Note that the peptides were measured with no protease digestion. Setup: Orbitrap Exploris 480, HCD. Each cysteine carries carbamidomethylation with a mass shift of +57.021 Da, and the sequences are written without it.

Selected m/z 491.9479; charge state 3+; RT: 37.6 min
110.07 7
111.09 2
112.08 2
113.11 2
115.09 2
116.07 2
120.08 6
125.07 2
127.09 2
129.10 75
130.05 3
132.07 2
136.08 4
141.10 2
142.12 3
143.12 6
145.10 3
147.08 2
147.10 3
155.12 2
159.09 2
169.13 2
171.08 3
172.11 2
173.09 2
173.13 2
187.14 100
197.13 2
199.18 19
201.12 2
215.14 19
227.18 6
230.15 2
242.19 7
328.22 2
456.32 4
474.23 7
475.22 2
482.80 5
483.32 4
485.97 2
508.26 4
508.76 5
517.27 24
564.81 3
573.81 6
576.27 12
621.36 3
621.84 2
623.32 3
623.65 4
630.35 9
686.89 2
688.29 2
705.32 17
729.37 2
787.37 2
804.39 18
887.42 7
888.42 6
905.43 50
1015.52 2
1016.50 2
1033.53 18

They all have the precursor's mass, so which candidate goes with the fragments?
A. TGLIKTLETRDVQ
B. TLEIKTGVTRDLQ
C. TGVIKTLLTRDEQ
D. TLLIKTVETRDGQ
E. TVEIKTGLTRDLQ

Best fit: D
Matched b and y ions: 3 for A, 4 for B, 2 for C, 13 for D and 3 for E.

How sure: high, 99%
Fragment annotation: 130.05 [y1-NH3] | 147.08 [y1] | 173.13 [int TV-CO] | 187.14 [a2] | 197.13 [b2-H2O] | 199.18 [int LL-CO] | 201.12 [int TV] | 215.14 [b2] | 227.18 [int LL] | 230.15 [int KT] | 242.19 [int IK] | 328.22 [b3] | 456.32 [int LIKT] | 475.22 [y4] | 508.26 [y9-H2O 2+] | 508.76 [y9-NH3 2+] | 517.27 [y9 2+] | 564.81 [y10-H2O 2+] | 573.81 [y10 2+] | 576.27 [y5] | 621.84 [y11-NH3 2+] | 630.35 [y11 2+] | 686.89 [y12 2+] | 688.29 [y6-NH3] | 705.32 [y6] | 804.39 [y7] | 887.42 [y8-H2O] | 905.43 [y8] | 1015.52 [y9-H2O] | 1016.50 [y9-NH3] | 1033.53 [y9]